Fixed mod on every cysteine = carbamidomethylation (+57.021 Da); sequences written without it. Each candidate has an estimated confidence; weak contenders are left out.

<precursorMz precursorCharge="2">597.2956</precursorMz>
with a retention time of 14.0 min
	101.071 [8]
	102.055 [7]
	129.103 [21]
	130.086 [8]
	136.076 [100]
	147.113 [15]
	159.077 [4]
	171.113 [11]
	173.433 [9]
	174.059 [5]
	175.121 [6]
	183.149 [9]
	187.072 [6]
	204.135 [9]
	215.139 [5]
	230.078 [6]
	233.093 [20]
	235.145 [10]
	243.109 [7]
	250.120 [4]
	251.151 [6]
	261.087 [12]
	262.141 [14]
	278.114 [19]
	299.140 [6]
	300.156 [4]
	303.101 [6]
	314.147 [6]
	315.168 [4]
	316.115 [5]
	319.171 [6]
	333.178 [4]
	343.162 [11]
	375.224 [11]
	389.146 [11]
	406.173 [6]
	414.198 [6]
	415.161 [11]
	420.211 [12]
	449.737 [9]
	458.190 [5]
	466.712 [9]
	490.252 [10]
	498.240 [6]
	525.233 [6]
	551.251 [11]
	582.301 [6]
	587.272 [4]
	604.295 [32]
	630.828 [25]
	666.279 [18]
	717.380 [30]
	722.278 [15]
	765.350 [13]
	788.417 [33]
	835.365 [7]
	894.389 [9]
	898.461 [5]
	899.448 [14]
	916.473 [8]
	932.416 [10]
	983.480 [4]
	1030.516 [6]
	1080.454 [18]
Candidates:
- YNQAINDLDK (0.99)
Chemical formula: C51H80N14O19
Theoretical neutral mass: 1192.5724 Da
Bonds covered: 9 of 9
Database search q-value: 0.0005
Protein match: DNA-directed RNA polymerases II, IV and V subunit 11 (NRPB11, Q38859)
Position in protein: 87-96
Taxon: Arabidopsis thaliana
Measured neutral mass: 1192.577 Da
Peptide ends: one end was not made by the enzyme
Order taken from the database: none
Fragment annotation:
m/z 147.113: y1+
m/z 262.141: y2+
m/z 375.224: y3+
m/z 490.252: y4+
m/z 604.295: y5+
m/z 717.380: y6+
m/z 788.417: y7+
m/z 916.473: y8+
m/z 1030.516: y9+
m/z 278.114: b2+
m/z 406.173: b3+
m/z 129.103: y1-H2O+
m/z 130.086: y1-NH3+
m/z 587.272: y5-NH3+
m/z 898.461: y8-H2O+
m/z 899.448: y8-NH3+
m/z 449.737: y8-H2O++
m/z 261.087: b2-NH3+
m/z 389.146: b3-NH3+
m/z 250.120: a2+
m/z 230.078: ND internal
m/z 243.109: NQ internal
m/z 314.147: NQA internal
m/z 343.162: IND internal
m/z 414.198: AIND internal
m/z 458.190: NDLD internal
m/z 101.071: Q immonium
m/z 136.076: Y immonium

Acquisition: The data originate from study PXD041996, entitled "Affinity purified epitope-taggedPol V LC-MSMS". Taxon: Arabidopsis thaliana. Recorded for this sample: strain: T87 cell line; material: cultured cells; genotype: stably expressing 3xFLAG-10xHis-NRPE1 and GFP; extract: anti-FLAG affinity purified Pol V complex; medium: JPL3 medium. Digestion protease: trypsin. The spectra come from Q Exactive, and fragmentation was by HCD.